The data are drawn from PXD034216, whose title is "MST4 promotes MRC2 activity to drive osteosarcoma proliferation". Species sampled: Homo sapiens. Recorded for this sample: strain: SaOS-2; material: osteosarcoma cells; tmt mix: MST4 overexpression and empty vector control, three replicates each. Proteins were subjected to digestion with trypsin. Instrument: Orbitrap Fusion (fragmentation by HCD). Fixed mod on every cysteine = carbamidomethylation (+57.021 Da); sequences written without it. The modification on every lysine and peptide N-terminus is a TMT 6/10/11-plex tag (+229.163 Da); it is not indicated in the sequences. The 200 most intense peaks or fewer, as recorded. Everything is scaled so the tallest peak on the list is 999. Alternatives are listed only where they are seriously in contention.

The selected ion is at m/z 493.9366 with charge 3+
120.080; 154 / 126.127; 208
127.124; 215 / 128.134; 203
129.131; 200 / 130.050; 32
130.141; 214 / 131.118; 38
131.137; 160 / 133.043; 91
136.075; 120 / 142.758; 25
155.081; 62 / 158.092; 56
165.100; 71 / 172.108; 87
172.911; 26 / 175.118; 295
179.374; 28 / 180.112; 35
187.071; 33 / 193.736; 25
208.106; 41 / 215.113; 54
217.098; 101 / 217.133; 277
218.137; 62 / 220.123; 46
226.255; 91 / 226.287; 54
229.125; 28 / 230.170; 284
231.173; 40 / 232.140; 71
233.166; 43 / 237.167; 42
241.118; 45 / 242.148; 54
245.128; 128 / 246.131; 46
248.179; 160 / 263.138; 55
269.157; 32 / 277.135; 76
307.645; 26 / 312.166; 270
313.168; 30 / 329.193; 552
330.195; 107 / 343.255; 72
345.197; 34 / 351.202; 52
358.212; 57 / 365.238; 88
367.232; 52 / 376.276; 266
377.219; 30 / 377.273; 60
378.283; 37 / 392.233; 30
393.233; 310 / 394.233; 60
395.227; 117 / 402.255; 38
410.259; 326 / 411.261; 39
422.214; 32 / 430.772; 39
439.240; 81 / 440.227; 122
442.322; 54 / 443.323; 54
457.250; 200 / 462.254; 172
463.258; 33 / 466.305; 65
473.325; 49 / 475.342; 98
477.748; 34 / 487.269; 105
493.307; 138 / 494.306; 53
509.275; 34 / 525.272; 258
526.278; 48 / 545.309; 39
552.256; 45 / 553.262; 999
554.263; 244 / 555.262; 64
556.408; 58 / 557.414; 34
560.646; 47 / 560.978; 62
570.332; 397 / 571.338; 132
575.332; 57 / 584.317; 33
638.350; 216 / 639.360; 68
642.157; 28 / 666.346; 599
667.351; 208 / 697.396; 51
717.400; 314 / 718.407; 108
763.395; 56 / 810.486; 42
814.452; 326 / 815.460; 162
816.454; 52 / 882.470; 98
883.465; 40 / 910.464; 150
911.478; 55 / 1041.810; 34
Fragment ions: imm. F at 120.080, reporter ion at 126.127, reporter ion at 127.124, reporter ion at 128.134, reporter ion at 129.131, reporter ion at 130.141, reporter ion at 131.137, imm. C(cam) at 133.043, imm. Y at 136.075, internal-PG at 155.081, y1-17 at 158.092, y3^2 at 165.100, y1 at 175.118, y2-17 at 215.113, internal-PF-28 at 217.133, internal-PF-28 isotope at 218.137, y4^2 at 229.125, tag ion at 230.170, tag ion isotope at 231.173, y2 at 232.140, internal-LQ at 242.148, internal-PF at 245.128, internal-PF isotope at 246.131, y3-17 at 312.166, y3-17 isotope at 313.168, y3 at 329.193, y3 isotope at 330.195, internal-LPF at 358.212, a1 at 365.238, b1 at 393.233, b1 isotope at 394.233, y4-18 at 439.240, y4-17 at 440.227, y4 at 457.250, a2 at 525.272, a2 isotope at 526.278, b2 at 553.262, b2 isotope at 554.263, b2 2nd isotope at 555.262, y5 at 570.332, y5 isotope at 571.338, a3 at 638.350, b3 at 666.346, b3 isotope at 667.351, y6 at 717.400, y6 isotope at 718.407, b4 at 763.395, y7 at 814.452, y7 isotope at 815.460, a5 at 882.470, b5 at 910.464
Leading candidate: YCLPFLQPGR [high, 99%]
Modifications: only the fixed ones
Mass error: -1.8 ppm
Share of listed intensity explained: 70%
Bond coverage: 9 of 9
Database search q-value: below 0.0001
From protein: Exosome RNA helicase MTR4 (MTREX, P42285)
Position in protein: 649-658
Protein's organism: Homo sapiens
Stretches of unproven order: none